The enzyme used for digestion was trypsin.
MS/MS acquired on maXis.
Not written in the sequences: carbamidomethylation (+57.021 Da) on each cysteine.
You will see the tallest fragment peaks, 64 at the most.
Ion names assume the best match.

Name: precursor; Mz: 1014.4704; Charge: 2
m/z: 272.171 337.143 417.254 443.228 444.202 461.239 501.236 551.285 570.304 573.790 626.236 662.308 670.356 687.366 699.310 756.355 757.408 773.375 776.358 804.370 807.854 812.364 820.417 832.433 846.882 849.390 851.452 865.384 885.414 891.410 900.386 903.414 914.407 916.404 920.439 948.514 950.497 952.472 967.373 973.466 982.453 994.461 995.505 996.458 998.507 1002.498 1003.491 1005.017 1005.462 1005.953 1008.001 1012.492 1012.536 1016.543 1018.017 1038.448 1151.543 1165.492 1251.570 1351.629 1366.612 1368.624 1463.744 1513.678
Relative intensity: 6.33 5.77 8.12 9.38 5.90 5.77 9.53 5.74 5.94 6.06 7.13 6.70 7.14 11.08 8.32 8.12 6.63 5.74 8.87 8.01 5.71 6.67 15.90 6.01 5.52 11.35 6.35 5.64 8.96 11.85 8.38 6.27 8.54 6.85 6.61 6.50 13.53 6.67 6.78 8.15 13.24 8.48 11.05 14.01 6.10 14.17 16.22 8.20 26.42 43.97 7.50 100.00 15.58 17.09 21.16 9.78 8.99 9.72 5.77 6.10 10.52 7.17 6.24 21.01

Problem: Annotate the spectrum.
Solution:
* 662.308 = b6
* 776.358 = b7
* 804.370 = y6
* 812.364 = y13-H2O(2+)
* 891.410 = y7
* 914.407 = y15(2+)
* 973.466 = b9-NH3
* 1005.462 = precursor-H2O(2+)
* 1005.953 = precursor-NH3(2+)
* 1038.448 = y8
* 1151.543 = y9
* 1366.612 = y11
* 1513.678 = y12

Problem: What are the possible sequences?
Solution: SLEGQFNTLM(ox)SEEELER [0.90]